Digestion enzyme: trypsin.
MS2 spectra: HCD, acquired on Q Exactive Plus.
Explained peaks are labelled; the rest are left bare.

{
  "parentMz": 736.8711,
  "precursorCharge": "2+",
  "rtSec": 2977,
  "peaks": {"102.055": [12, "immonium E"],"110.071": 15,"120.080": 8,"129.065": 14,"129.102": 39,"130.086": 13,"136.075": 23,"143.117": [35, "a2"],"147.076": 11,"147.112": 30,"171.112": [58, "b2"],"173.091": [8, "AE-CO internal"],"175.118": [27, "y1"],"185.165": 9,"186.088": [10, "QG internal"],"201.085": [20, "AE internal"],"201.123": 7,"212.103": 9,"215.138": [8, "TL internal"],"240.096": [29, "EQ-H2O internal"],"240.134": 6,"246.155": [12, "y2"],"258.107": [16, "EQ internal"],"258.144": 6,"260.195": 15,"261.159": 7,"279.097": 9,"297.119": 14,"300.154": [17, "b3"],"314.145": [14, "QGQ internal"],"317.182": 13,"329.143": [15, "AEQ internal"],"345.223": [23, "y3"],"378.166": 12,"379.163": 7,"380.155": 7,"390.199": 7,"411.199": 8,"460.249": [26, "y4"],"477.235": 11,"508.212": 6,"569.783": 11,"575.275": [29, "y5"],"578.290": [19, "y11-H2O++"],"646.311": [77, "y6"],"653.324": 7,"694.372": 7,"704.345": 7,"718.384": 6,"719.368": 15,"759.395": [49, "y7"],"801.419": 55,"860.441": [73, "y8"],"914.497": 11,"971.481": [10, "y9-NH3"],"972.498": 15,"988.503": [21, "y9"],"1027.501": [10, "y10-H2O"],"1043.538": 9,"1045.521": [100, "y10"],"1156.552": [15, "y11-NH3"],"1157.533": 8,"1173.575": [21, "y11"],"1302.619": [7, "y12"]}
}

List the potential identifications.
VAEQGQTLADDVAR - secure, 99%

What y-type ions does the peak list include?
y1, y2, y3, y4, y5, y6, y7, y8, y9, y10, y11 and y12.

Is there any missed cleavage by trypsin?
None.

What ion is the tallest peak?
The signal at m/z 1045.521 corresponds to y10, namely the last 10 residues (GQTLADDVAR), charge 1+.